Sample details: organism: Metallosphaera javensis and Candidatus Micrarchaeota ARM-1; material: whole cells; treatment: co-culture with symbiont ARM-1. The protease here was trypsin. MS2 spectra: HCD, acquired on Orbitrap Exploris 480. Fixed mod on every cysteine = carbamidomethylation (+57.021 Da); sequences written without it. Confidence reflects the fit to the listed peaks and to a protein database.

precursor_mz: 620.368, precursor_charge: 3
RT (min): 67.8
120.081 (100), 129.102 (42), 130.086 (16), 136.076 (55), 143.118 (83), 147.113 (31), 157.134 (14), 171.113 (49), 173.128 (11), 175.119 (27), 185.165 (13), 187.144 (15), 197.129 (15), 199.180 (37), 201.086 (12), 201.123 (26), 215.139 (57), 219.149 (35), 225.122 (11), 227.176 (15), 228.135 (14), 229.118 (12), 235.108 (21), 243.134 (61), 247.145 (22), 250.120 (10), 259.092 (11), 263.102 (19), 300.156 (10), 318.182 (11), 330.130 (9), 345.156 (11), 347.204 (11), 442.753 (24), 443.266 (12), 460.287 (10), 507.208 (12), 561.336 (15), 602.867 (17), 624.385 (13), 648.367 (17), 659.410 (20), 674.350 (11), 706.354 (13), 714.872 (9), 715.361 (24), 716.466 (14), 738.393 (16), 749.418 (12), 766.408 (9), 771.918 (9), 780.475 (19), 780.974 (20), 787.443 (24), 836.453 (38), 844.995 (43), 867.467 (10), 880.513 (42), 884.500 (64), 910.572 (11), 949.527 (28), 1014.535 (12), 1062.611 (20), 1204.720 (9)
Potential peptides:
1) VAEEIIK[Methyl]ILSTSTIATR (prob. 0.90)
Modified residues: methylation on K7
Molecular formula: C82H147N21O27
Explained intensity: 35%
Cleavages seen: 14 of 16
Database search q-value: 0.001
Observed mass: 1858.082 Da
Order not shown by the fragments: E4-I5, A15-T16
Annotation:
y1: 175.12
y3: 347.20
y4: 460.29
y5: 561.34
y6: 648.37
y7: 749.42
y8: 836.45
y9: 949.53
y10: 1062.61
y11: 1204.72
y11(2+): 602.87
y12(2+): 659.41
y14(2+): 780.48
y15(2+): 845.00
y16(2+): 880.51
b2: 171.11
b3: 300.16
b8: 910.57
y4-NH3: 443.27
a2: 143.12
int AEE: 330.13
y14(2+) 13C: 780.97